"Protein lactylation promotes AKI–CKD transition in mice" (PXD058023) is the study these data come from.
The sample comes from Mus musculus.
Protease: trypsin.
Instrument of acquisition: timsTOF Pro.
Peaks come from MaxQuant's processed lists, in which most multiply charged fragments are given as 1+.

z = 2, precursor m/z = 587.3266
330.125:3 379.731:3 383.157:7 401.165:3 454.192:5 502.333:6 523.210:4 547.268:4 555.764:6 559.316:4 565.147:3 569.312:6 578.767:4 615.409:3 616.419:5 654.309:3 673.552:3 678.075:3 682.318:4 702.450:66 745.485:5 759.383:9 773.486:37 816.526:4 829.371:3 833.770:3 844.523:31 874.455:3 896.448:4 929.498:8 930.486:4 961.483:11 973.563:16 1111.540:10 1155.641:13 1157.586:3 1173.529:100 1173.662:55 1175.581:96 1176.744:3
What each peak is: 502.333 y3 +K[hydroxyisobutyryl]IR | 702.450 y5 +SI | 773.486 y6 +A | 844.523 y7 +A | 973.563 y8 +E | 330.125 b3 +EAE | 401.165 b4 +A | 383.157 b4-H2O | 454.192 b5-H2O | 654.309 b7-H2O
Putative peptide: EAEAASIK[hydroxyisobutyryl]IR - 0.90
Share of listed intensity explained: 31% | From protein: Vinculin (Vcl, Q64727) | Precursor neutral mass: 1172.639 Da